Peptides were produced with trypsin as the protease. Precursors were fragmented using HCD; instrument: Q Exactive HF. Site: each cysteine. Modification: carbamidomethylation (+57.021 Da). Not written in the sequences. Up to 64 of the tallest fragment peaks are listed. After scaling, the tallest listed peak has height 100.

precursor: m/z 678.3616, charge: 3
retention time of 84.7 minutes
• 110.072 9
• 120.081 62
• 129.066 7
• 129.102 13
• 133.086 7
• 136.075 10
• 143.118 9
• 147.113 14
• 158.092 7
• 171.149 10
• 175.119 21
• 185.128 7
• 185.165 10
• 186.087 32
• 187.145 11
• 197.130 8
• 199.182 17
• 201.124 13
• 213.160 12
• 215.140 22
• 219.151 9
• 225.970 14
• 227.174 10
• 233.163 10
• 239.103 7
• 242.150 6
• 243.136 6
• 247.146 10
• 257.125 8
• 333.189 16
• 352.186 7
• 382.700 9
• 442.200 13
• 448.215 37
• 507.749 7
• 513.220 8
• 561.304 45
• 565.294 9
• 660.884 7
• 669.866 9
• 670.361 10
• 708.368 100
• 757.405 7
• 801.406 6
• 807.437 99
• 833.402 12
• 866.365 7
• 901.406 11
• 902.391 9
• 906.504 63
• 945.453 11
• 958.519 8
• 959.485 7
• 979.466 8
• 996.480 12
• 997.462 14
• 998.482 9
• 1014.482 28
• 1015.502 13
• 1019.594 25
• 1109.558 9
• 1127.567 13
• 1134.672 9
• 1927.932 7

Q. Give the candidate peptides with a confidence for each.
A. GQANDGLSSALLVVFLDSAR
ID confidence: 99%

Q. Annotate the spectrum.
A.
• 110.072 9 none
• 120.081 62 immonium F
• 129.066 7 none
• 129.102 13 none
• 133.086 7 none
• 136.075 10 none
• 143.118 9 none
• 147.113 14 none
• 158.092 7 a2
• 171.149 10 none
• 175.119 21 y1
• 185.128 7 int AL
• 185.165 10 int LV-CO
• 186.087 32 b2
• 187.145 11 none
• 197.130 8 none
• 199.182 17 int LL-CO
• 201.124 13 int LS
• 213.160 12 int LV
• 215.140 22 none
• 219.151 9 int VF-CO
• 225.970 14 none
• 227.174 10 int LL
• 233.163 10 none
• 239.103 7 none
• 242.150 6 none
• 243.136 6 none
• 247.146 10 int VF
• 257.125 8 b3
• 333.189 16 y3
• 352.186 7 none
• 382.700 9 none
• 442.200 13 none
• 448.215 37 y4
• 507.749 7 none
• 513.220 8 none
• 561.304 45 y5
• 565.294 9 none
• 660.884 7 none
• 669.866 9 none
• 670.361 10 none
• 708.368 100 y6
• 757.405 7 none
• 801.406 6 none
• 807.437 99 y7
• 833.402 12 none
• 866.365 7 none
• 901.406 11 b10
• 902.391 9 none
• 906.504 63 y8
• 945.453 11 none
• 958.519 8 none
• 959.485 7 none
• 979.466 8 none
• 996.480 12 b11-H2O
• 997.462 14 b11-NH3
• 998.482 9 none
• 1014.482 28 b11
• 1015.502 13 none
• 1019.594 25 y9
• 1109.558 9 b12-H2O
• 1127.567 13 b12
• 1134.672 9 none
• 1927.932 7 none

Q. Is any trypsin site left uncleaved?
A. Count: 0.

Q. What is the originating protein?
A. C2 domain-containing protein (F2P81_000148, A0A6A4TMG7), residues 424 to 443 (shared; other genes: 2).